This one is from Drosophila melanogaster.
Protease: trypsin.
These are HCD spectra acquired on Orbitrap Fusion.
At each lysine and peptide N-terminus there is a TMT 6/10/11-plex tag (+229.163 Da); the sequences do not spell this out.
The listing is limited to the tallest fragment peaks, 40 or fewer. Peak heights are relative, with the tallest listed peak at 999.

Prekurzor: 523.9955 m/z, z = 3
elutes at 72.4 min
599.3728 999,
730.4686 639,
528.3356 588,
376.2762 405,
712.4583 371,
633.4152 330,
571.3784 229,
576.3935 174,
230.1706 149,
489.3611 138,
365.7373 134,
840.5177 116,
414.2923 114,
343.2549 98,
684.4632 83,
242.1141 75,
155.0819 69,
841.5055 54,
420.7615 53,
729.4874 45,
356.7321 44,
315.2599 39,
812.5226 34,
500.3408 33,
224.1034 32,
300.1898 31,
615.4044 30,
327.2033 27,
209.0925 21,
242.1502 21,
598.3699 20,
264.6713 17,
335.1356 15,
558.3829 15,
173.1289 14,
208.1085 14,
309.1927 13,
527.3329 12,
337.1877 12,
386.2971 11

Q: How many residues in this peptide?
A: 11 residues.

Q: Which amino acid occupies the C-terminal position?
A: That is lysine (K).

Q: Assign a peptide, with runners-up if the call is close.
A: LANALQPGSIK
Match confidence: 99%

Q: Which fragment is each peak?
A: [(599.3728, "b4"), (730.4686, "y5"), (528.3356, "b3"), (376.2762, "y1"), (712.4583, "b5"), (633.4152, "y4"), (571.3784, "a4"), (576.3935, "y3"), (230.1706, "tag ion"), (489.3611, "y2"), (365.7373, "y5^2"), (840.5177, "b6"), (414.2923, "b2"), (343.2549, "b1"), (684.4632, "a5"), (242.1141, "int PGS"), (155.0819, "int PG"), (841.5055, "y6-17"), (420.7615, "y6-18^2"), (356.7321, "y5-18^2"), (315.2599, "a1"), (812.5226, "a6"), (500.3408, "a3"), (224.1034, "int PGS-18"), (615.4044, "y4-18"), (242.1502, "int LQ"), (558.3829, "y3-18"), (386.2971, "a2")]

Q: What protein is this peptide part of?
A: Transgelin (Chd64, Q9VZI1), residues 65 to 75.